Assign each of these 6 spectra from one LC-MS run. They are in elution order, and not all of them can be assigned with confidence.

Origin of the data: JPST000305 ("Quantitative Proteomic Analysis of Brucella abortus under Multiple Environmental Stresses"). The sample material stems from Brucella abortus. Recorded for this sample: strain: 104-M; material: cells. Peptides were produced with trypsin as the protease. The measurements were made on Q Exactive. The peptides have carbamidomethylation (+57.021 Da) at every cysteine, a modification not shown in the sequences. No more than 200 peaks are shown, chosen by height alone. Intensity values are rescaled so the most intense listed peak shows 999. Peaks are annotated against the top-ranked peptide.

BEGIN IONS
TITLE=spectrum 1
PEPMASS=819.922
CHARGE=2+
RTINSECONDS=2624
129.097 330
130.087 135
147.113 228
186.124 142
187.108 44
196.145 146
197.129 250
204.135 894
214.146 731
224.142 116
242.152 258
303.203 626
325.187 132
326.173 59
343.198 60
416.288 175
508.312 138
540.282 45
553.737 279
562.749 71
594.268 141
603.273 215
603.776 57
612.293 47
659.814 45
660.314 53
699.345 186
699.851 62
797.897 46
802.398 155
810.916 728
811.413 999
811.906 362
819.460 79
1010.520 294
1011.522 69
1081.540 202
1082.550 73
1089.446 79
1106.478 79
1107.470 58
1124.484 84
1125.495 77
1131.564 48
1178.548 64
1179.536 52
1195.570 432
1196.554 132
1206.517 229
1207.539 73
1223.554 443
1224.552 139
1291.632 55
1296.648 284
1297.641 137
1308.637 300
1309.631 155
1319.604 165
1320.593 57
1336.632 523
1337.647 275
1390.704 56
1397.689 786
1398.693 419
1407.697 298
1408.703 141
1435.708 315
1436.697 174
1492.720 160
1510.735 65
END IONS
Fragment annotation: 147.11 is y1 +K, 204.14 is y2 +G, 303.20 is y3 +V, 416.29 is y4 +I, 1010.52 is y10, 1296.65 is y13 +TNA, 1397.69 is y14 +T, 699.35 is y14²⁺, 242.15 is b2 +QI, 343.20 is b3 +T, 1124.48 is b11, 1223.55 is b12 +V, 1336.63 is b13 +I, 1435.71 is b14 +V, 1492.72 is b15 +G, 130.09 is y1-NH3, 186.12 is y2-H2O, 187.11 is y2-NH3, 224.14 is b2-H2O, 325.19 is b3-H2O, 326.17 is b3-NH3, 540.28 is b5-H2O, 612.29 is b6-NH3, 1106.48 is b11-H2O, 1206.52 is b12-NH3, 1319.60 is b13-NH3, 1308.64 is a13, 810.92 is p-H2O²⁺, 811.41 is p-NH3²⁺, 699.85 is y14²⁺ 13C, 1011.52 is y10 13C, 1125.50 is b11 13C, 1224.55 is b12 13C, 1297.64 is y13 13C, 1309.63 is a13 13C, 1398.69 is y14 13C
Putative peptide: QITTNAGEEASVIVGK with a sodium ion in place of a proton (+21.982 Da); the site is not settled
Match confidence: 90%
Runners-up: none
Protein match: Chaperonin GroEL (groEL, P0CB35)
Protein positions: 452-467

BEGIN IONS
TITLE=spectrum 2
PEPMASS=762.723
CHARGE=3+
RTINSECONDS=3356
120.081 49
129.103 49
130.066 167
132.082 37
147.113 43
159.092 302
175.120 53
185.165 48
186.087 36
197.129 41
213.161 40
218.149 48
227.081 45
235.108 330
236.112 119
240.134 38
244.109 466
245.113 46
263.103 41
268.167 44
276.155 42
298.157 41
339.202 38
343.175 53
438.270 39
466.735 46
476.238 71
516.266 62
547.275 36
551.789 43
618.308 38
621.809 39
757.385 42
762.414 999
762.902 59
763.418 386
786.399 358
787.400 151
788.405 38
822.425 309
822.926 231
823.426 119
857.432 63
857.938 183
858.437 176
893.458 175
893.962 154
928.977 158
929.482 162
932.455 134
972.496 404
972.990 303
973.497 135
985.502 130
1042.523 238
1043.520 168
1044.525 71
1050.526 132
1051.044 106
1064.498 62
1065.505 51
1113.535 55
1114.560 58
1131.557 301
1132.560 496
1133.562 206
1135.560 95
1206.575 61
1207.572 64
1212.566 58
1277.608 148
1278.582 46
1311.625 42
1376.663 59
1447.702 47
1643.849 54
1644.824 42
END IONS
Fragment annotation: -
Putative peptide: no confident match

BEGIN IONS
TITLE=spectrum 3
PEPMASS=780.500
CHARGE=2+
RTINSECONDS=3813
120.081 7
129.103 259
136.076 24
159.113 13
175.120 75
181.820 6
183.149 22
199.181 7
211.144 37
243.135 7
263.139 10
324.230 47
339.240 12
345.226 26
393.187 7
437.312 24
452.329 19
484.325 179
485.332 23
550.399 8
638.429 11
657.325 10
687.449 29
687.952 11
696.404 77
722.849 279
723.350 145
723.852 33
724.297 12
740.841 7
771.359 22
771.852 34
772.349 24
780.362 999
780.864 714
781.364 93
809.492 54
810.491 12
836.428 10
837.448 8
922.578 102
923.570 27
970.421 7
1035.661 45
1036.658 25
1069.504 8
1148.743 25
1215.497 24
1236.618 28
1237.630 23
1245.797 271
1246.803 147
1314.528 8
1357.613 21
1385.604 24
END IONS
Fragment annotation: 175.12 is y1 +R, 484.33 is y4 +PVL, 696.40 is y6 +PD, 809.49 is y7 +L, 922.58 is y8 +I, 1035.66 is y9 +I, 1148.74 is y10 +L, 1245.80 is y11 +P, 687.45 is y12²⁺ +K, 638.43 is b6, 159.11 is a2, 183.15 is internal PL-CO, 211.14 is internal PL, 324.23 is internal PLI, 339.24 is internal KPL, 437.31 is internal PLII, 550.40 is internal PLIIL, 485.33 is y4 13C, 687.95 is y12²⁺ 13C, 810.49 is y7 13C, 1036.66 is y9 13C, 1246.80 is y11 13C
Putative peptide: SVKPLIILPDPVLR
Match confidence: 99%
Runners-up: none
Monoisotopic mass: 1558.9810 Da
Protein match: Peptide deformylase (def-2, Q576S9)
Protein positions: 14-27

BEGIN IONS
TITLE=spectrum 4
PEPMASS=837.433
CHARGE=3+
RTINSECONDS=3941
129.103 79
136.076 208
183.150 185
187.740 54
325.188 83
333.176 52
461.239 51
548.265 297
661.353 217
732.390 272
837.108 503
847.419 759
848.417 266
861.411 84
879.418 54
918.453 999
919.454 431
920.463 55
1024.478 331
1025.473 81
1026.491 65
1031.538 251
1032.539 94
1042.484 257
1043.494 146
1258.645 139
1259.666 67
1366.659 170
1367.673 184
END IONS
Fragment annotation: 333.18 is y3 +GEK, 461.24 is y5 +GA, 548.27 is y6 +S, 661.35 is y7 +I, 732.39 is y8 +A, 847.42 is y9 +N(deam), 918.45 is y10 +A, 1031.54 is y11 +I, 1258.65 is y14 +GGL, 879.42 is b10, 1042.48 is b11 +Y, 1366.66 is b15, 129.10 is y1-H2O, 861.41 is b10-H2O, 1024.48 is b11-H2O, 325.19 is internal PIGG, 136.08 is imm(Y), 848.42 is y9 13C, 919.45 is y10 13C, 920.46 is y10 13C2, 1025.47 is b11-H2O 13C, 1032.54 is y11 13C, 1043.49 is b11 13C, 1367.67 is b15 13C
Putative peptide: IGTGGTAGTYYPIGGLIAN(deam)AISGAGEK
Match confidence: 90%
Runners-up: none
Monoisotopic mass: 2509.2700 Da
Protein match: 31 kDa immunogenic protein (bcsP31, P0A3T3)
Protein positions: 36-62

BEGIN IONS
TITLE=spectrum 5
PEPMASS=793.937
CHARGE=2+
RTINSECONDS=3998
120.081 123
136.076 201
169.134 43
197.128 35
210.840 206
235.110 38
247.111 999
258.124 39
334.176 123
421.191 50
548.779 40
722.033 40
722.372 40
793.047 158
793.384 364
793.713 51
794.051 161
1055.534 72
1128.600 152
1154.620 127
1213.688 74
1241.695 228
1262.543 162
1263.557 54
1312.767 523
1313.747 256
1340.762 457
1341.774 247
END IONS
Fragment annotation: 247.11 is y2 +PM, 1154.62 is y10, 334.18 is b3 +LGY, 1128.60 is b10, 1241.70 is b11 +I, 1340.76 is b12 +V, 1213.69 is a11, 1312.77 is a12, 169.13 is internal VP-CO, 197.13 is internal VP, 136.08 is imm(Y), 1341.77 is b12 13C
Putative peptide: LGYVVDDRPIIVPM
Match confidence: 90%
Runners-up: none
Monoisotopic mass: 1585.8538 Da
Protein match: Pyridoxamine 5'-phosphate oxidase family protein (BruAb1_1369, Q57CD4)
Protein positions: 23-36

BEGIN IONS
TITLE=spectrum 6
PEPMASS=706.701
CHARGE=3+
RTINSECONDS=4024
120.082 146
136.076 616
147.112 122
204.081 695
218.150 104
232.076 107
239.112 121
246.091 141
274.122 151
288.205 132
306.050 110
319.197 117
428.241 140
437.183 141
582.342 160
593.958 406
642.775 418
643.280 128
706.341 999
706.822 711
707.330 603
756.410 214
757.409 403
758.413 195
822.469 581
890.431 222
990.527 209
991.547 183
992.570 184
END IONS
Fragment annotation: 147.11 is y1 +K, 218.15 is y2 +A, 319.20 is y3 +T, 822.47 is y8, 992.57 is y10 +GI, 274.12 is b2 +IC, 437.18 is b3 +Y, 136.08 is imm(Y)
Putative peptide: ICYIGCGVTTGIGAVIYTAK at M+1
Match confidence: 90%
Runners-up: none
Monoisotopic mass: 2116.0697 Da
Protein match: S-(hydroxymethyl)glutathione dehydrogenase (BruAb1_0127, Q57FP2)
Protein positions: 164-183